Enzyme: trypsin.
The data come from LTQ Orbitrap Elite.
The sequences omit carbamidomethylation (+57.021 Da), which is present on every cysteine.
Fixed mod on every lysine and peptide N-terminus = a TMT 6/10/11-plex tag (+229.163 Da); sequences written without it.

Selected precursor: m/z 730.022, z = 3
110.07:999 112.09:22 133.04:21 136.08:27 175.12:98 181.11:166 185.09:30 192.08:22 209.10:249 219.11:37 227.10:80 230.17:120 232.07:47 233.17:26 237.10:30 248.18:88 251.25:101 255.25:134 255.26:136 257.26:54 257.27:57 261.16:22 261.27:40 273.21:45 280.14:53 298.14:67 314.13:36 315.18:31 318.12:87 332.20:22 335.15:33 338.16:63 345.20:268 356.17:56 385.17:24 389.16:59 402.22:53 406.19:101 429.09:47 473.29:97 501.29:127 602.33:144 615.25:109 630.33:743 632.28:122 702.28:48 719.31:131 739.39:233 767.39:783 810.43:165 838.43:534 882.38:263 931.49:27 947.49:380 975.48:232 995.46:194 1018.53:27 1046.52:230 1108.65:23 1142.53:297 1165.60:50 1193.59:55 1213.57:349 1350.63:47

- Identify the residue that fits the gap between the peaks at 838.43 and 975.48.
  The gap is 137.05, which matches histidine (H), residue mass 137.06.

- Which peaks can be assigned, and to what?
  m/z 175.12: y1 +R
m/z 335.15: y2 +C
m/z 406.19: y3 +A
m/z 632.28: y5 +PE
m/z 719.31: y6 +S
m/z 882.38: y7 +Y
m/z 995.46: y8 +I
m/z 1142.53: y9 +F
m/z 1213.57: y10 +A
m/z 1350.63: y11 +H
m/z 345.20: b1 +N[Deamidated]
m/z 402.22: b2 +G
m/z 501.29: b3 +V
m/z 630.33: b4 +E
m/z 767.39: b5 +H
m/z 838.43: b6 +A
m/z 975.48: b7 +H
m/z 1046.52: b8 +A
m/z 1193.59: b9 +F
m/z 318.12: y2-NH3
m/z 389.16: y3-NH3
m/z 615.25: y5-NH3
m/z 702.28: y6-NH3
m/z 473.29: a3
m/z 602.33: a4
m/z 739.39: a5
m/z 810.43: a6
m/z 947.49: a7
m/z 1018.53: a8
m/z 1165.60: a9
m/z 181.11: int HA-CO
m/z 185.09: int SP
m/z 209.10: int HA
m/z 219.11: int AF
m/z 227.10: int PE
m/z 232.07: int AC
m/z 233.17: int FI-CO
m/z 261.16: int FI
m/z 280.14: int AHA
m/z 298.14: int PEA
m/z 314.13: int SPE
m/z 332.20: int AFI
m/z 356.17: int HAF
m/z 385.17: int SPEA
m/z 110.07: imm H
m/z 112.09: imm R-NH3
m/z 133.04: imm C(cam)
m/z 136.08: imm Y
m/z 230.17: intact tag

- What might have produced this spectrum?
  N[Deamidated]GVEHAHAFIYSPEACR, 99%

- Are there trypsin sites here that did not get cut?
  Zero.

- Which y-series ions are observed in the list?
  y1, y2, y3, y5, y6, y7, y8, y9, y10 and y11.

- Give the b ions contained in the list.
  b1, b2, b3, b4, b5, b6, b7, b8 and b9.

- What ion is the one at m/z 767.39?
  The ion at m/z 767.39 is b5, corresponding to the first 5 residues (NGVEH), charge 1+.